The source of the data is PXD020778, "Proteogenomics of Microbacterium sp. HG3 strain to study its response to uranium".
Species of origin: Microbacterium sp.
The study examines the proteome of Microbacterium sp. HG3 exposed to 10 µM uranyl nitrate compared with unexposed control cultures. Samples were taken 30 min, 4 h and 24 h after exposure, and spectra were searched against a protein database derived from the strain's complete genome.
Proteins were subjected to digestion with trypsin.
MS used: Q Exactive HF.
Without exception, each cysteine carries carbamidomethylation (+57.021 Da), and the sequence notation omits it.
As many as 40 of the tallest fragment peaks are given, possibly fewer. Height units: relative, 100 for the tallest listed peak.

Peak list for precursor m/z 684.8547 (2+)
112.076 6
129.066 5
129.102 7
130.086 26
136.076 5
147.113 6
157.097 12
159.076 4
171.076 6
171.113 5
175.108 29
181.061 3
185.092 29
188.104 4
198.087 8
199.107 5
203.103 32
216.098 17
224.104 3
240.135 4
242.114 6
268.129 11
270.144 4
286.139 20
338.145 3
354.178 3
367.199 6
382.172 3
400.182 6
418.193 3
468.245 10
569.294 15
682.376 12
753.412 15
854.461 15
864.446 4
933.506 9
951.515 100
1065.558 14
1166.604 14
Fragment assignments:
- 147.113: y1 +K
- 367.199: y3 +GY
- 468.245: y4 +T
- 569.294: y5 +T
- 682.376: y6 +L
- 753.412: y7 +A
- 854.461: y8 +T
- 951.515: y9 +P
- 1065.558: y10 +N
- 1166.604: y11 +T
- 203.103: b2 +TT
- 418.193: b4 +TN
- 129.102: y1-H2O
- 130.086: y1-NH3
- 933.506: y9-H2O
- 185.092: b2-H2O
- 286.139: b3-H2O
- 400.182: b4-H2O
- 175.108: a2
- 159.076: internal-TG
- 171.113: internal-PT-CO
- 188.104: internal-TN-CO
- 198.087: internal-TN-H2O
- 199.107: internal-PT
- 216.098: internal-TN
- 270.144: internal-PTA
- 136.076: Y immonium
Candidates, best first:
1. TTTNPTALTTGYK, 99%
PTMs: none; Formula: C59H97N15O22; Monoisotopic mass: 1367.6933 Da; Backbone bonds with an ion: 10 of 12; Order not shown by the fragments: G11-Y12